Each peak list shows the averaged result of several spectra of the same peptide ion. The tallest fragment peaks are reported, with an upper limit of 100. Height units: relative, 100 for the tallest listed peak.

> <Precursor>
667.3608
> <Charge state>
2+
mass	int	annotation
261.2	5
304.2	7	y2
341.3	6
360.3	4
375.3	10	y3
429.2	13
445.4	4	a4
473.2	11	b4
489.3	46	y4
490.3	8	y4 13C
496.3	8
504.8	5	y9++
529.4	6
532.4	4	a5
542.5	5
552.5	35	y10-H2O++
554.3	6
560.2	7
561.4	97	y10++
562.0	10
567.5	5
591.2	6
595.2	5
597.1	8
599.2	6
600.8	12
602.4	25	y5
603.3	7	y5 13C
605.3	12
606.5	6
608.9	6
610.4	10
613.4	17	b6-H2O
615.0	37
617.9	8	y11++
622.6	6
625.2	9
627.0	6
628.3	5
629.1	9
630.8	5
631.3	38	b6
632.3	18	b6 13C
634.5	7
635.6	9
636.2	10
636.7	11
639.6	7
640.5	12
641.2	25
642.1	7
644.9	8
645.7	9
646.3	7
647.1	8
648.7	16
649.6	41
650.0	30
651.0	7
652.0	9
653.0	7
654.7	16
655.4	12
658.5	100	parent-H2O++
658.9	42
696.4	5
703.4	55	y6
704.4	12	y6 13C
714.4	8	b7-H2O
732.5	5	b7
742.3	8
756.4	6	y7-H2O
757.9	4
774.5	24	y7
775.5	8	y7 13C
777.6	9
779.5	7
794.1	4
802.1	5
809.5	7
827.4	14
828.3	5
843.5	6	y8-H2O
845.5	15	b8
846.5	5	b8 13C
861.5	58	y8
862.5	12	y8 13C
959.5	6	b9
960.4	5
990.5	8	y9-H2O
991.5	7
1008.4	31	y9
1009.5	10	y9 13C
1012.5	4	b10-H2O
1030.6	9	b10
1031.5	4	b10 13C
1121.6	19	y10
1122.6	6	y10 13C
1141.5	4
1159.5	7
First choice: VIIM[+15.9949]SATLNAER [confident, 99%]
Theoretical neutral mass: 1332.7071 Da
Bond coverage: 10 of 11
Taxon: Schizosaccharomyces pombe
Order not shown by the fragments: E11-R12

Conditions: The sample under study is from Schizosaccharomyces pombe. Acquired with CID fragmentation. The fragment scans are low resolution (about ±0.5 m/z).